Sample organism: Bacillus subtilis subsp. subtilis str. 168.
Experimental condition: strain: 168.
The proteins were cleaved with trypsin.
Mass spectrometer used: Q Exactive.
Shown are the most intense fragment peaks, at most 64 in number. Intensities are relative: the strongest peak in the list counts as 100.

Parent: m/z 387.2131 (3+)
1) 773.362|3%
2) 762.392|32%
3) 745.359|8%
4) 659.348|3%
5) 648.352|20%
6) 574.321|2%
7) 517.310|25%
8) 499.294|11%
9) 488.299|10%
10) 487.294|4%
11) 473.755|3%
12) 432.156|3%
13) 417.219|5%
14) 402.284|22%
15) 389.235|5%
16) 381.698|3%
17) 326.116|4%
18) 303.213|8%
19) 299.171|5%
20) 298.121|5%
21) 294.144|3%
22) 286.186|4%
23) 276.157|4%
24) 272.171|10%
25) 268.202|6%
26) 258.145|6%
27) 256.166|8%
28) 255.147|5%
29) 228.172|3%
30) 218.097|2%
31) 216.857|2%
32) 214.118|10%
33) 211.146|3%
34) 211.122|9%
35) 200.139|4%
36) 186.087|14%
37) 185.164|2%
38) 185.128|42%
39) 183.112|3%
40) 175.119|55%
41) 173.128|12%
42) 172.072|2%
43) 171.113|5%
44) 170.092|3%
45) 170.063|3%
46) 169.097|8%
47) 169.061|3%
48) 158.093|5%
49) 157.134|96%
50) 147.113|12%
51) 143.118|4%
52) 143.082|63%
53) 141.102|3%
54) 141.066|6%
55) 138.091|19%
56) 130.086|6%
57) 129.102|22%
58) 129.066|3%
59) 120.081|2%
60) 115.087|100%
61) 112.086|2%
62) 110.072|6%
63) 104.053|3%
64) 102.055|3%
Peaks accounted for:
175.12 y1 +R
303.21 y2 +K
402.28 y3 +V
517.31 y4 +D
648.35 y5 +M
762.39 y6 +N
381.70 y6(2+)
417.22 y7(2+) +A
473.76 y8(2+) +L
143.08 b2 +AA
214.12 b3 +A
158.09 y1-NH3
286.19 y2-NH3
499.29 y4-H2O
745.36 y6-NH3
115.09 a2
157.13 internal AL-CO
185.13 internal AL
186.09 internal AN
228.17 internal VK
256.17 internal AAL
299.17 internal LAN
432.16 internal ANMD
104.05 imm(M)
112.09 imm(R-NH3)
Top hit: AAALANMDVKR [almost certain]
PTMs: none; Calculated monoisotopic mass: 1158.6179 Da; Precursor error: -0.4 ppm; Intensity explained: 72%; Cleavages seen: 9 of 10; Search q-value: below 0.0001; Source protein: Aspartate ammonia-lyase (ansB, P26899); Position in protein: 58-68; Organism: Bacillus subtilis